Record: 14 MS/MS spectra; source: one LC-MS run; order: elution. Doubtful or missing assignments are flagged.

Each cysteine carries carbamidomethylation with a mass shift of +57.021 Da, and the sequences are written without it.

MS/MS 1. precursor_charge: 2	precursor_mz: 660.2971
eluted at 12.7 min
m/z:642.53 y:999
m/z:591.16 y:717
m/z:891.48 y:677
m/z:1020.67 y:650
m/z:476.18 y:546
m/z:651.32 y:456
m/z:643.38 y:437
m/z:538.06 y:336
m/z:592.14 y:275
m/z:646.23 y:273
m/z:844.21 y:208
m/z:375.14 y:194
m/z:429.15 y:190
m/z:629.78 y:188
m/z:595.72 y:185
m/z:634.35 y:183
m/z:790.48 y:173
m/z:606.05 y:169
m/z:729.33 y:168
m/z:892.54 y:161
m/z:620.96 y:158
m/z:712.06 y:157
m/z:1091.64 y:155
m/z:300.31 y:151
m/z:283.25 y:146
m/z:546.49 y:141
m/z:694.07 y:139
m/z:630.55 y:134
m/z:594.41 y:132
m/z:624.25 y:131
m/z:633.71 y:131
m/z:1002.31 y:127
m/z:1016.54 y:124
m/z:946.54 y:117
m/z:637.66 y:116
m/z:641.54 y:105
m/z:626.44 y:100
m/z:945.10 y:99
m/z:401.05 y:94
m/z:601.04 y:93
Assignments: [(283.25, "b3-NH3+"), (300.31, "b3+"), (375.14, "y3+"), (401.05, "a4+"), (429.15, "b4+"), (476.18, "y4+"), (546.49, "y10++"), (591.16, "y5+"), (592.14, "y5+ isotope"), (651.32, "p-H2O++"), (729.33, "b7+"), (790.48, "y7+"), (844.21, "b8+"), (891.48, "y8+"), (892.54, "y8+ isotope"), (1016.54, "b10+"), (1020.67, "y9+"), (1091.64, "y10+")]
Best match: NNAETQAN(deam)TAER
Estimated confidence: secure
Alternative assignments: -
Formula: C50H82N18O24
Monoisotopic mass: 1318.5749 Da
Protein match: Heat shock 70 kDa protein, mitochondrial, putative (Tb06.4F7.750, Q585X3)
Observed mass: 1318.580 Da

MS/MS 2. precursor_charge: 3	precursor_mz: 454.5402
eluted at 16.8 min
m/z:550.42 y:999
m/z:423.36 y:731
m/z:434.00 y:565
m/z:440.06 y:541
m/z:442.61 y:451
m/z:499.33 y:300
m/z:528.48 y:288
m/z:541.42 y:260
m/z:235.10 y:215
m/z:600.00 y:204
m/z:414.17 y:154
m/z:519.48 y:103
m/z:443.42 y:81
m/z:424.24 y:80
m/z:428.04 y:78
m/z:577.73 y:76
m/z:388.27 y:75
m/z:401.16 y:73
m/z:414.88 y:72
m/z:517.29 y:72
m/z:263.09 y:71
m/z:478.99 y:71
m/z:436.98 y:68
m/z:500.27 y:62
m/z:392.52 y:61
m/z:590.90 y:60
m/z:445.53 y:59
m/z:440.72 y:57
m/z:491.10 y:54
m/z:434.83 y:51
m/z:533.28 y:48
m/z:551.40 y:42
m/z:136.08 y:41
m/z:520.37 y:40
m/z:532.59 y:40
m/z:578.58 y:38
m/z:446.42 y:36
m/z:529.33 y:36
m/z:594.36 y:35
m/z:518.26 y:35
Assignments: [(235.10, "a2+"), (263.09, "b2+"), (388.27, "y3+"), (414.17, "b7-H2O++"), (423.36, "b7++"), (442.61, "y7++"), (517.29, "y4+"), (541.42, "y9-H2O++"), (550.42, "y9++"), (594.36, "b10++"), (600.00, "y10++")]
Best match: YVTDAEKENVR + a calcium ion in place of two protons (+37.947 Da) (site open)
Estimated confidence: probable
Alternative assignments: -
Protein match: Heat shock 70 kDa protein, mitochondrial, putative (Tb06.4F7.750, Q585X3)
Observed mass: 1360.599 Da

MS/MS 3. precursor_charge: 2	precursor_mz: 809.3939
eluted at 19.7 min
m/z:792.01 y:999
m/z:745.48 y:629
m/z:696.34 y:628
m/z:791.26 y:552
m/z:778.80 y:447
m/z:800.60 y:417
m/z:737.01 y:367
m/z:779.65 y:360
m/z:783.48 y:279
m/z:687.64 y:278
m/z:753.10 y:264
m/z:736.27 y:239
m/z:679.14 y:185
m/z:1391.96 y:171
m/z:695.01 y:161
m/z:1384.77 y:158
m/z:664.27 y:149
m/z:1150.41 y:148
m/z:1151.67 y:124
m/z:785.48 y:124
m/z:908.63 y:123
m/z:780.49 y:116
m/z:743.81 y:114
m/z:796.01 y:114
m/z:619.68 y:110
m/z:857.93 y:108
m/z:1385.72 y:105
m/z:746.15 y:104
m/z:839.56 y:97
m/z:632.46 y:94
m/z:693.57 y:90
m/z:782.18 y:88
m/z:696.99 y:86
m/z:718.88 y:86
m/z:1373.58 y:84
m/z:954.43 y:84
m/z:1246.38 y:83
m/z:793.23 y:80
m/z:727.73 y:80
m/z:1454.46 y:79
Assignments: [(619.68, "b11++"), (664.27, "b6+"), (696.34, "y12++"), (727.73, "b13-H2O++"), (753.10, "y13++"), (800.60, "p-H2O++"), (839.56, "y7+"), (908.63, "b8+"), (954.43, "y8+"), (1384.77, "b12+"), (1385.72, "b12+ isotope"), (1391.96, "y12+")]
Best match: IIGQTEDENKSFSK and a sodium ion in place of a proton (+21.982 Da), position not fixed by the fragments
Estimated confidence: probable
Alternative assignments: -
Observed mass: 1616.773 Da

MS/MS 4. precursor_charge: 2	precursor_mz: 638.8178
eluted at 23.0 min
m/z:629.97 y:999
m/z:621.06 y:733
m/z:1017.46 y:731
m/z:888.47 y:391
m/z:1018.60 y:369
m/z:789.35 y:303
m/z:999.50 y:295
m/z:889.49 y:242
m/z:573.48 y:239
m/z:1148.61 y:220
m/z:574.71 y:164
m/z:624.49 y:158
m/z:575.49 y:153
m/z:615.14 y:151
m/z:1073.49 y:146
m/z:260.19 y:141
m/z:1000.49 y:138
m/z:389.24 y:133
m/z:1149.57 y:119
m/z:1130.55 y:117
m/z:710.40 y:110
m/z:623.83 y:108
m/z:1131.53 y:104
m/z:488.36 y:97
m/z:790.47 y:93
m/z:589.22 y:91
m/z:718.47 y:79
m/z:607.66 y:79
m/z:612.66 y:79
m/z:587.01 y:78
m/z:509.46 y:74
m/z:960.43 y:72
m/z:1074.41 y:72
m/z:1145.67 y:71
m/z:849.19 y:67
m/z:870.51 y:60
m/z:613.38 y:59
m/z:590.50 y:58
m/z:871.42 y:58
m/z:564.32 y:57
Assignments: [(260.19, "b2+"), (389.24, "b3+"), (488.36, "b4+"), (509.46, "y9++"), (564.32, "y10-H2O++"), (573.48, "y10++"), (629.97, "p-H2O++"), (710.40, "b6+"), (718.47, "y6+"), (789.35, "y7+"), (790.47, "y7+ isotope"), (870.51, "y8-H2O+"), (888.47, "y8+"), (889.49, "y8+ isotope"), (960.43, "b8+"), (999.50, "y9-H2O+"), (1017.46, "y9+"), (1018.60, "y9+ isotope"), (1073.49, "b9+"), (1074.41, "b9+ isotope"), (1130.55, "b10+"), (1131.53, "b10+ isotope"), (1145.67, "y10+")]
Best match: MKEVAESYLGK + a sodium ion in place of a proton (+21.982 Da) (site open)
Estimated confidence: probable
Alternative assignments: -
Protein match: Heat shock 70 kDa protein 4 (P11145)
Observed mass: 1275.621 Da

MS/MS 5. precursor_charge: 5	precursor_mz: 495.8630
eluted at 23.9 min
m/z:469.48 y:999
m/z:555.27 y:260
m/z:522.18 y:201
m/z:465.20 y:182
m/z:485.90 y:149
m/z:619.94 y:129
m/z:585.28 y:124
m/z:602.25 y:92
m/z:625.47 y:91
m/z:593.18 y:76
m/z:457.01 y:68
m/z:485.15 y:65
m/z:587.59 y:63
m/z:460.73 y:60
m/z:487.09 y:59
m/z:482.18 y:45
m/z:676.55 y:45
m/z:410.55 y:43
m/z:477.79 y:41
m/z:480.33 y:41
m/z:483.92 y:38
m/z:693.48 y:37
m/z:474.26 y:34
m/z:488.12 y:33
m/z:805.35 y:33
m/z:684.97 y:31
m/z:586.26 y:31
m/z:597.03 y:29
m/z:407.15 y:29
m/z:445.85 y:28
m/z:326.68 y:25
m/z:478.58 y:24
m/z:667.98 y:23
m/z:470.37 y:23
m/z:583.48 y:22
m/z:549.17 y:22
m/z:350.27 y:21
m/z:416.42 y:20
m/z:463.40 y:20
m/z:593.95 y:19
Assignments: nothing assigned
Best match: none found
Observed mass: 2474.279 Da

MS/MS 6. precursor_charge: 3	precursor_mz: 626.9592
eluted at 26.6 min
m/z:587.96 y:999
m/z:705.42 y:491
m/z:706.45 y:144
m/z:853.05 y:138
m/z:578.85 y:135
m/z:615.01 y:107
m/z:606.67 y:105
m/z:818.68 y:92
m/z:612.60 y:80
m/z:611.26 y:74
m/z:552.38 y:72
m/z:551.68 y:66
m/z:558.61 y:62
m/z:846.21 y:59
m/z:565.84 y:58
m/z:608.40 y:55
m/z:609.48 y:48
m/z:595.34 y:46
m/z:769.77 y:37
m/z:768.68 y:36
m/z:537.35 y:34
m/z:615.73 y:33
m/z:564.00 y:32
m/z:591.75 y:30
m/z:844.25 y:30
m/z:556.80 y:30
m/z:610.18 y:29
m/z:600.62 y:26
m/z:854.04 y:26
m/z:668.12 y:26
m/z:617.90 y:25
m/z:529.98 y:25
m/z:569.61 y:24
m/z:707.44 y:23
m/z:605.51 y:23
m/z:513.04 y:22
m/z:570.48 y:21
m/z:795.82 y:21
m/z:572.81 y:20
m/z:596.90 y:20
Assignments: [(537.35, "y4+"), (578.85, "b11-H2O++"), (587.96, "b11++"), (608.40, "y5+"), (615.01, "b6+"), (705.42, "y6+"), (706.45, "y6+ isotope"), (853.05, "b16++")]
Best match: STTAESYAPIDPAAYKR plus a calcium ion in place of two protons (+37.947 Da), site not determined
Estimated confidence: probable
Alternative assignments: -
Observed mass: 1877.856 Da

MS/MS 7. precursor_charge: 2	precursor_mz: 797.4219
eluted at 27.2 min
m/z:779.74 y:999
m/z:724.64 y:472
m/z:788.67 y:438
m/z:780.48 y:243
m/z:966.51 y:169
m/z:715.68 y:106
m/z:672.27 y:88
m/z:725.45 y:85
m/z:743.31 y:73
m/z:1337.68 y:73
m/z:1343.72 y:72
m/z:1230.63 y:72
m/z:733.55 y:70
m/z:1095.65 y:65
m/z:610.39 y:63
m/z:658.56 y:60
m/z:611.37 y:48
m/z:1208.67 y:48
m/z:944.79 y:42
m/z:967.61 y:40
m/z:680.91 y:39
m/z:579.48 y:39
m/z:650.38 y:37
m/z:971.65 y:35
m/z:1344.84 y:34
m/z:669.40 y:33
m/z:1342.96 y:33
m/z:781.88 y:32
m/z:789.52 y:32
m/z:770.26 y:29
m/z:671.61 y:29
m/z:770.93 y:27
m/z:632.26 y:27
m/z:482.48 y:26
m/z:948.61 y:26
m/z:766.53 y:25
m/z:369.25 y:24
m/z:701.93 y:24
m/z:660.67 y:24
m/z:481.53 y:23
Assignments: [(369.25, "b3-NH3+"), (610.39, "y6-H2O+"), (632.26, "b5-H2O+"), (650.38, "b5+"), (669.40, "y12++"), (715.68, "b13-H2O++"), (724.64, "b13++ or y13-H2O++"), (733.55, "y13++"), (788.67, "p-H2O++"), (948.61, "b8-H2O+"), (966.51, "b8+"), (967.61, "b8+ isotope"), (1095.65, "y10+"), (1208.67, "y11+"), (1230.63, "b11-NH3+"), (1337.68, "y12+"), (1343.72, "b12-NH3+"), (1344.84, "b12-NH3+ isotope")]
Best match: QKELEGVCAPILSK with a sodium ion in place of a proton (+21.982 Da); the site is not settled
Estimated confidence: probable
Alternative assignments: -
Protein match: Heat shock 70 kDa protein 4 (P11145)
Observed mass: 1592.829 Da

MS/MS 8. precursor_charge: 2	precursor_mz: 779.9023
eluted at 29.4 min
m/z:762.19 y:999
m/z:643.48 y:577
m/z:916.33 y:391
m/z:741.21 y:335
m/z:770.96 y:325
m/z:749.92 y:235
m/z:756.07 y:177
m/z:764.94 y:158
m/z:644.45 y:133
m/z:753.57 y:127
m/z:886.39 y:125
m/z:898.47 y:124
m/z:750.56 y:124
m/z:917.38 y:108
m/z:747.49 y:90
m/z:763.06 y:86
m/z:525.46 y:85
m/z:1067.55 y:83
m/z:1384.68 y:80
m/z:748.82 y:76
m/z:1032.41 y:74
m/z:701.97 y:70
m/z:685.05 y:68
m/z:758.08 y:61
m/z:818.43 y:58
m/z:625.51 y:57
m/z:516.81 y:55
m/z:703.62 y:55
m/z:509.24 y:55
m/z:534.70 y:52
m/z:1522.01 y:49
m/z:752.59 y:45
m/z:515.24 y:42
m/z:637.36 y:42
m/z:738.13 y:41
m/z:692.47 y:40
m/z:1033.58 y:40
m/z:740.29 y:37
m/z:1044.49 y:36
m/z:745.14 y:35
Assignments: [(515.24, "y4+"), (525.46, "y9-H2O++"), (625.51, "y5-H2O+"), (643.48, "y5+"), (644.45, "y5+ isotope"), (692.47, "b6+"), (770.96, "p-H2O++"), (898.47, "b8-H2O+"), (916.33, "b8+"), (917.38, "b8+ isotope"), (1044.49, "b9+"), (1067.55, "y9+"), (1384.68, "b12+")]
Best match: SKFESLADKLVQR with a calcium ion in place of two protons (+37.947 Da) (unlocalised)
Estimated confidence: probable
Alternative assignments: -
Protein match: Heat shock 70 kDa protein, mitochondrial, putative (Tb06.4F7.750, Q585X3)
Observed mass: 1557.790 Da

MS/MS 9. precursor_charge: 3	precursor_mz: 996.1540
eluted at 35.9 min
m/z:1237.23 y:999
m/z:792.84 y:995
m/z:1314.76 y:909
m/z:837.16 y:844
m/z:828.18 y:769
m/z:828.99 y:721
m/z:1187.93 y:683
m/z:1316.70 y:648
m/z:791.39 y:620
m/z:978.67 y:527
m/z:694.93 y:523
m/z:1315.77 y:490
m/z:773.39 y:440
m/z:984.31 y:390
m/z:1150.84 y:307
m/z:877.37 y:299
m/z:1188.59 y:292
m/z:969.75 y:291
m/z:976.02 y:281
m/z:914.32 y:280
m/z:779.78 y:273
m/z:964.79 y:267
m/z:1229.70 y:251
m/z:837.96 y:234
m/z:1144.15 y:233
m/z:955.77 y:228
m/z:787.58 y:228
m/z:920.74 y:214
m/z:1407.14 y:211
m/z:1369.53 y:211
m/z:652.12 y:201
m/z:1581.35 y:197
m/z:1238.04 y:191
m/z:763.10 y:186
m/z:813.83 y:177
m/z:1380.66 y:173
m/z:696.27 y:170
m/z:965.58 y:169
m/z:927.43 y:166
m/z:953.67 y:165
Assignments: [(773.39, "y7+"), (787.58, "b15++"), (791.39, "y15++"), (828.18, "b16-H2O++"), (837.16, "b16++"), (1144.15, "y21++"), (1187.93, "y22++"), (1237.23, "y23++"), (1314.76, "y12+"), (1315.77, "y12+ isotope"), (1407.14, "b27++")]
Best match: EVEGVVSPADQQQPAVPEVTDITLEAAR with a calcium ion in place of two protons (+37.947 Da); the site is not settled
Estimated confidence: uncertain
Alternative assignments: -
Observed mass: 2985.440 Da

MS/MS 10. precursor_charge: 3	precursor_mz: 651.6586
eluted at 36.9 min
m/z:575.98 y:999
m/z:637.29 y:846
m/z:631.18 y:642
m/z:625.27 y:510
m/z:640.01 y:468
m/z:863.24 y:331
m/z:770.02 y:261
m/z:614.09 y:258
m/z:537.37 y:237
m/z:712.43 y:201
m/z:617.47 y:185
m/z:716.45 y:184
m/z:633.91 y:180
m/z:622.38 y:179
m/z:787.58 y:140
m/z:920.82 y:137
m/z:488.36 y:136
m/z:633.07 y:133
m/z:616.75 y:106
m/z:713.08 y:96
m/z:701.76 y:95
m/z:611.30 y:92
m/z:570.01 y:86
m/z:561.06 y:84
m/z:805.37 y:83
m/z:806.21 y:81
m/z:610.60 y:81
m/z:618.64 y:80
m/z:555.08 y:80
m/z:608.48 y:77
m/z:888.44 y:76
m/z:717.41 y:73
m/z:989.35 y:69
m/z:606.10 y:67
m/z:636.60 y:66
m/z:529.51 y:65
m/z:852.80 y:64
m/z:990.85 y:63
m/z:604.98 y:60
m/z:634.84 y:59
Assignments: [(488.36, "y4+"), (575.98, "y16+++"), (610.60, "b12-H2O++"), (617.47, "y5+"), (618.64, "y5+ isotope"), (637.29, "y12++"), (701.76, "y13++"), (716.45, "y6+"), (717.41, "y6+ isotope"), (770.02, "y14++"), (787.58, "y7+"), (805.37, "y15++"), (863.24, "y16++"), (888.44, "y8+"), (920.82, "y17++")]
Best match: LDDADKNAVTTAVEEALR and a sodium ion in place of a proton (+21.982 Da), position not fixed by the fragments
Estimated confidence: probable
Alternative assignments: -
Observed mass: 1951.954 Da

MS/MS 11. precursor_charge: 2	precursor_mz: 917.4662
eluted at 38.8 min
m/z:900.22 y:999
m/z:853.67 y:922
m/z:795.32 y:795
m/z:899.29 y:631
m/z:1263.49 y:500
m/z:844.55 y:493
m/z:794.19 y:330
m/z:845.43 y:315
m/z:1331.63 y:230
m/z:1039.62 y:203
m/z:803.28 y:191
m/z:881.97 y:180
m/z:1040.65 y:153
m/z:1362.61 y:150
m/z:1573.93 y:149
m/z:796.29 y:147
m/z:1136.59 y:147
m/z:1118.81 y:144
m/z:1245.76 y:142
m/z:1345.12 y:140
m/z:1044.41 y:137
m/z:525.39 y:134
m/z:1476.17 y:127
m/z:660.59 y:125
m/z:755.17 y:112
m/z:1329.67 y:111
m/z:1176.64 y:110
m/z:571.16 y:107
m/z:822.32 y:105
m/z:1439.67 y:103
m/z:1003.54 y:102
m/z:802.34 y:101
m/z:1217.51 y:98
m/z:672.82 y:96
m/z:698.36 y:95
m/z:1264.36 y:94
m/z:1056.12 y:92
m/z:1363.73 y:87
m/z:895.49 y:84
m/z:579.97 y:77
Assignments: [(571.16, "b5+"), (579.97, "y10-H2O++"), (795.32, "b7+"), (796.29, "b7+ isotope"), (802.34, "y14++"), (844.55, "b15++"), (1039.62, "y9+"), (1040.65, "y9+ isotope"), (1176.64, "y10+"), (1263.49, "y11+"), (1264.36, "y11+ isotope"), (1331.63, "b12+"), (1362.61, "y12+"), (1363.73, "y12+ isotope"), (1573.93, "b14+")]
Best match: VMQLVSDFFGGKELNK + a sodium ion in place of a proton (+21.982 Da) (site open)
Estimated confidence: probable
Alternative assignments: -
Observed mass: 1832.918 Da

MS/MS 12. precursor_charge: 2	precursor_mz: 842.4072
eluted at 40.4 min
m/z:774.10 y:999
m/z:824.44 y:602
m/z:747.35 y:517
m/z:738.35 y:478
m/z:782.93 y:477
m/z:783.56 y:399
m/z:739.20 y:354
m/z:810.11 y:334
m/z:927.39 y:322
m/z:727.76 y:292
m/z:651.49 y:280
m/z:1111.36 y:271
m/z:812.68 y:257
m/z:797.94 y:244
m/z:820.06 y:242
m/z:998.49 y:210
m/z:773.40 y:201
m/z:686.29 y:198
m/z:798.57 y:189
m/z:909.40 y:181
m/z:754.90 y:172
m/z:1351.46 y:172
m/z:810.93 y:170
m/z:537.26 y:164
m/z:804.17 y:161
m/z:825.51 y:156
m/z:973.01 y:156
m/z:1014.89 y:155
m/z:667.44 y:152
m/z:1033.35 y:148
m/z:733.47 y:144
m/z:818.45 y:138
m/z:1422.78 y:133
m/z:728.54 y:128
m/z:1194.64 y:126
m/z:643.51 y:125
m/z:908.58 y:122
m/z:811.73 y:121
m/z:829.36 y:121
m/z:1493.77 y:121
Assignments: nothing assigned
Best match: no confident match
Observed mass: 1682.800 Da

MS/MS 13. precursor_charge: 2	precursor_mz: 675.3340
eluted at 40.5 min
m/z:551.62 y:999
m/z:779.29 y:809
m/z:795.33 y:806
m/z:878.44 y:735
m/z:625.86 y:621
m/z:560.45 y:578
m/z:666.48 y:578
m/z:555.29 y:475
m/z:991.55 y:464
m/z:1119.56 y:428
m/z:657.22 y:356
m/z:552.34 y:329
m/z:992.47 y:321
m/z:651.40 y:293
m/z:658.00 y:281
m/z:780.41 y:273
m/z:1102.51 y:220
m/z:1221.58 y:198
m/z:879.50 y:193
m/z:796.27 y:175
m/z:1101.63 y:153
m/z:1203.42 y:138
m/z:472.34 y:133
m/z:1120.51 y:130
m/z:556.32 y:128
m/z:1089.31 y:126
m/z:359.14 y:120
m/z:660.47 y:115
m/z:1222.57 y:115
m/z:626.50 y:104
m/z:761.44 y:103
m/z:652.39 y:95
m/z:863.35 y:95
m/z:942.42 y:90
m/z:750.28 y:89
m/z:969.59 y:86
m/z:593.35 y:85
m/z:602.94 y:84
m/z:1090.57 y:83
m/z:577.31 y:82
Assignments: [(359.14, "b3+"), (472.34, "b4+"), (555.29, "y5+"), (556.32, "y5+ isotope"), (560.45, "y10++"), (625.86, "y11++"), (666.48, "p-H2O++"), (779.29, "y7+"), (780.41, "y7+ isotope"), (795.33, "b7+"), (796.27, "b7+ isotope"), (878.44, "y8+"), (879.50, "y8+ isotope"), (942.42, "b8+"), (991.55, "y9+"), (992.47, "y9+ isotope"), (1102.51, "y10-NH3+"), (1119.56, "y10+"), (1120.51, "y10+ isotope"), (1203.42, "b11+")]
Best match: VMQLVSDFFGGK with a sodium ion in place of a proton (+21.982 Da); the site is not settled
Estimated confidence: probable
Alternative assignments: -
Observed mass: 1348.653 Da

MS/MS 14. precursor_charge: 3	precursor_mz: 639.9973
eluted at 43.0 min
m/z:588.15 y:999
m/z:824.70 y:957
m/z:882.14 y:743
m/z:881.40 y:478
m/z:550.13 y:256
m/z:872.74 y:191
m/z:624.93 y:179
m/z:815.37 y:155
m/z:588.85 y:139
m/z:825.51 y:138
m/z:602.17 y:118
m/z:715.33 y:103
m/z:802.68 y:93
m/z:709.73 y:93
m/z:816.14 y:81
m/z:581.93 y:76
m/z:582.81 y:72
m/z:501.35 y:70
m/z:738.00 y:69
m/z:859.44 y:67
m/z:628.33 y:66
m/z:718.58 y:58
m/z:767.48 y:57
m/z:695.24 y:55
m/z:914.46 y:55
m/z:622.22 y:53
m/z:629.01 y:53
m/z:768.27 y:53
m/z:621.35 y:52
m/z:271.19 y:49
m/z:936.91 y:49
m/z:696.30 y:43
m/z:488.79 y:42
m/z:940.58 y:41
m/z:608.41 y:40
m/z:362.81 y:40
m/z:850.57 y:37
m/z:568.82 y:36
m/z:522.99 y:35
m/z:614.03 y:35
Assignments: [(501.35, "y5+"), (550.13, "y12++"), (602.17, "b13++"), (715.33, "y7+"), (718.58, "y15++"), (738.00, "b16++"), (815.37, "y17-H2O++"), (824.70, "y17++"), (872.74, "b19++ or y18-H2O++"), (881.40, "y18++"), (914.46, "y10+")]
Best match: GVNPDEAVALGAATLGGVLR with a calcium ion in place of two protons (+37.947 Da); the site is not settled
Estimated confidence: uncertain
Alternative assignments: -
Observed mass: 1916.970 Da

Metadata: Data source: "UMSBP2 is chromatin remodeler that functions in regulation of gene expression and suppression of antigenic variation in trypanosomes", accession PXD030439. Sample species: Trypanosoma brucei. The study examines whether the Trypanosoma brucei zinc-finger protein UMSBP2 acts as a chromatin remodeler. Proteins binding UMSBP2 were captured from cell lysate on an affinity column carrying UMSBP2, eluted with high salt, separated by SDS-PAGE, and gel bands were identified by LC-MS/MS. Cell lysate passed over TbUMSBP2 affinity column; high-salt eluates separated by SDS-PAGE, bands excised and trypsin-digested; peptides analysed by LC-MS/MS on LTQ Orbitrap. enzyme=trypsin. Fragmentation was carried out by CID, with LTQ Orbitrap as the instrument. Fragment tolerance: 0.5 m/z.